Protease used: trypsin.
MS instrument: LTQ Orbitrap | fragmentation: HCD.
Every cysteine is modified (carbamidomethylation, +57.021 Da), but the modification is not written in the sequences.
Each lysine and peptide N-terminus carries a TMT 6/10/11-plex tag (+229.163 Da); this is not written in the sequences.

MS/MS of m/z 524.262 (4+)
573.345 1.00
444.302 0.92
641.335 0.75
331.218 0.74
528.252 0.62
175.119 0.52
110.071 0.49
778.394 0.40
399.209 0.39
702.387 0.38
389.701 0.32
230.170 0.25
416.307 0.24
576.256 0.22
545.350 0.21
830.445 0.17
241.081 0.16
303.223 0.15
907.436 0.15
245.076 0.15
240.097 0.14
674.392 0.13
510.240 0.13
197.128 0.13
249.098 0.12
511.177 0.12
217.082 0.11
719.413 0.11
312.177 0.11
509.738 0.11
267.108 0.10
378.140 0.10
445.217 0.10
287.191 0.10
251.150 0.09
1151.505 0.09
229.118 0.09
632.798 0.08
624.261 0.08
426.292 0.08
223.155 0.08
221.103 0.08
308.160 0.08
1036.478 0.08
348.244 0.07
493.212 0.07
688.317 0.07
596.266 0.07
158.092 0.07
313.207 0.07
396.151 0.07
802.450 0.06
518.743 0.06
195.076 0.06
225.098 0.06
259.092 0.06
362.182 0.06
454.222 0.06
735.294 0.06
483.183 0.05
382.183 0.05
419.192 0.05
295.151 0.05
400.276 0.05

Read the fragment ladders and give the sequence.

The precursor m/z of 524.262 at charge 4+ translates to a neutral mass of 2093.019 Da.

y-ion series, C-terminus onward, starting at 19.018 (water plus a proton):
y1 175.119: +156.101 = R
y2 312.177: +137.058 = H
y3 399.209: +87.032 = S
y4 528.252: +129.043 = E
y5 641.335: +113.083 = L/I
y6 778.394: +137.059 = H
y7 907.436: +129.042 = E
y8 1036.478: +129.042 = E
y9 1151.505: +115.027 = D
From the final y ion to the whole peptide (MH+): 942.52 = an unassigned stretch

b series, N-terminal end first, starting from the mass of a proton (1.007):
b1 331.218: +330.211 = T with the terminal +229.16
b2 444.302: +113.084 = L/I
b3 573.345: +129.043 = E
b4 702.387: +129.042 = E
b5 830.445: +128.058 = Q

Between the cleavages of b 830.445 and y 1151.505, by the precursor mass: 113.08 = L/I

The spectrum matches TIEEQLDEEHLESHR, whose calculated mass is 2093.023 Da. The masses do not tell L from I, so that choice is not read from the ladders.

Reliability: almost certain
Peak identities:
- 110.07: imm(H)
- 158.09: y1-NH3
- 175.12: y1
- 217.08: internal-ES
- 223.16: internal-HL-CO
- 225.10: internal-SH
- 229.12: internal-LD
- 230.17: cleaved tag
- 241.08: internal-EE-H2O
- 245.08: internal-DE
- 249.10: internal-EH-H2O
- 251.15: internal-HL
- 259.09: internal-EE
- 267.11: internal-EH
- 295.15: y2-NH3
- 303.22: a1
- 312.18: y2
- 331.22: b1
- 378.14: internal-EEH-H2O
- 382.18: y3-NH3
- 389.70: y6++
- 396.15: internal-EEH
- 399.21: y3
- 416.31: a2
- 426.29: b2-H2O
- 444.30: b2
- 445.22: y7-H2O++
- 454.22: y7++
- 509.74: y8-H2O++
- 510.24: y4-H2O
- 511.18: internal-DEEH
- 518.74: y8++
- 528.25: y4
- 545.35: a3
- 573.35: b3
- 576.26: y9++
- 632.80: y10++
- 641.34: y5
- 674.39: a4
- 688.32: y11-NH3++
- 702.39: b4
- 778.39: y6
- 802.45: a5
- 830.45: b5
- 907.44: y7
- 1036.48: y8
- 1151.51: y9